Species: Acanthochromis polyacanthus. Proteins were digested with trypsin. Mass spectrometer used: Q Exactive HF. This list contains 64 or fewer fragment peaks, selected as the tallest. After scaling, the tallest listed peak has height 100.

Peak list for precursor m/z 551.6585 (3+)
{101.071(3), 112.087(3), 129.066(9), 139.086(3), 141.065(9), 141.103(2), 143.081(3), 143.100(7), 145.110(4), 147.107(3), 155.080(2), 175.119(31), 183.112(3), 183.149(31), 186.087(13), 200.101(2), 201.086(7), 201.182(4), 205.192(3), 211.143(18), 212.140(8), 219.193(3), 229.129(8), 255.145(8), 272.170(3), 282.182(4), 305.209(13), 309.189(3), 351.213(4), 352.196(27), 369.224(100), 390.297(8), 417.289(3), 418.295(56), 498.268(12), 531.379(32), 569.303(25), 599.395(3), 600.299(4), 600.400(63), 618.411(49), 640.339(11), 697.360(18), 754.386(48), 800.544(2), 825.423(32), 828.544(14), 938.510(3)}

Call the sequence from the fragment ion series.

The precursor ion at m/z 551.6585 carries charge 3+, so its neutral mass is 1651.954 Da.

y series, read from the C-terminus, starting from water plus a proton (19.018):
y1 175.119: +156.101 = R
y2 272.170: +97.051 = P
y3 369.224: +97.054 = P
y4 498.268: +129.044 = E
y5 569.303: +71.035 = A
y6 640.339: +71.036 = A
y7 697.360: +57.021 = G
y8 754.386: +57.026 = G
y9 825.423: +71.037 = A
y10 938.510: +113.087 = L/I
Whole peptide (MH+) minus the last y ion: 714.45 = an unassigned stretch

We read the b series from the N-terminus, starting from a proton (1.007):
b1 418.295: +417.288 = L/I with the terminal +304.21
b2 531.379: +113.084 = L/I
b3 618.411: +87.032 = S
b5 828.544: +210.133 = possibly L/I + P

Given the precursor mass, the b ion at 618.411 and the y ion at 938.510 break bonds that are 97.05 apart: P

The peptide in the match is [iTRAQ8plex]-LISPLAGGAAEPPR, at 1651.956 Da by calculation. Telling L from I takes more than these masses.

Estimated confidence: 0.99
Peaks accounted for: 369.224 y3, 600.400 b3-H2O, 418.295 b1, 618.411 b3, 754.386 y8, 825.423 y9, 531.379 b2, 183.149 int PL-CO, 175.119 y1, 352.196 y3-NH3, 569.303 y5, 211.143 int PL, 697.360 y7, 828.544 b5, 186.087 int AGG, 498.268 y4, 640.339 y6, 129.066 int AG, 255.145 y2-NH3, 390.297 a1, 201.086 int AE, 282.182 int PLA, 351.213 y3-H2O, 101.071 int AG-CO, 938.510 y10, 143.081 int AA, 112.087 imm R-NH3, 272.170 y2, 200.101 int GAA